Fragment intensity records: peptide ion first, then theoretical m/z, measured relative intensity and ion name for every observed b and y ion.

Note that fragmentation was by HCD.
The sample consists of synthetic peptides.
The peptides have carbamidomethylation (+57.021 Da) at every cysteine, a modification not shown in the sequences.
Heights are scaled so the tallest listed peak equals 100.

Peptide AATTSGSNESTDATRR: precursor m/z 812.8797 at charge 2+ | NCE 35
  {143.081, 16} b2
  {175.119, 50} y1
  {244.129, 17} b3
  {468.231, 14} y8^2
  {503.305, 100} y4
  {568.768, 12} y10^2
  {597.279, 9} y11^2
  {691.319, 20} y13^2
  {741.843, 49} y14^2
  {777.361, 11} y15^2
  {806.411, 17} y7
  {819.348, 13} b9
  {1122.455, 14} b12
  {1450.641, 15} b15

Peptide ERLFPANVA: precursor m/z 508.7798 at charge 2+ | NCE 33
  {189.123, 8} y2
  {286.151, 2} b2
  {322.182, 7} b5^2
  {357.700, 4} b6^2
  {399.235, 2} b3
  {414.722, 4} b7^2
  {464.256, 5} b8^2
  {471.256, 2} y5
  {546.303, 33} b4
  {714.393, 28} b6
  {731.409, 2} y7
  {828.436, 100} b7
  {927.505, 2} b8

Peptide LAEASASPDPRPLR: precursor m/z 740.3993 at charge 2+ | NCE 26
  {175.119, 2} y1
  {385.256, 1} y3
  {472.240, 3} b5
  {543.277, 6} b6
  {583.817, 4} y11^2
  {630.309, 12} b7
  {638.410, 100} y5
  {842.389, 46} b9

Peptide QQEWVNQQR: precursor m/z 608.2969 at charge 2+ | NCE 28
  {175.119, 10} y1
  {257.124, 14} b2
  {303.178, 12} y2
  {386.167, 7} b3
  {415.717, 6} y6^2
  {431.236, 16} y3
  {544.268, 2} y8^2
  {545.279, 100} y4
  {572.246, 2} b4
  {644.347, 75} y5
  {671.315, 1} b5
  {830.427, 47} y6
  {959.469, 48} y7
  {1087.528, 2} y8

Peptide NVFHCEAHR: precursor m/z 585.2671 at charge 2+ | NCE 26
  {175.119, 20} y1
  {214.119, 37} b2
  {312.178, 5} y2
  {361.187, 12} b3
  {383.215, 9} y3
  {405.177, 36} y6^2
  {478.711, 100} y7^2
  {498.246, 8} b4
  {512.258, 7} y4
  {528.246, 15} y8^2
  {672.288, 47} y5
  {787.319, 5} b6
  {809.347, 54} y6
  {858.356, 4} b7
  {956.416, 63} y7
  {995.415, 8} b8

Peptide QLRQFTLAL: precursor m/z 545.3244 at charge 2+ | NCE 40
  {132.102, 78} y1
  {203.139, 60} y2
  {242.150, 4} b2
  {263.658, 3} b4^2
  {337.193, 8} b5^2
  {387.716, 12} b6^2
  {398.251, 23} b3
  {444.259, 1} b7^2
  {481.295, 4} y8^2
  {526.310, 22} b4
  {673.378, 34} b5
  {774.426, 100} b6
  {848.499, 6} y7
  {887.510, 42} b7
  {958.547, 16} b8
  {961.583, 2} y8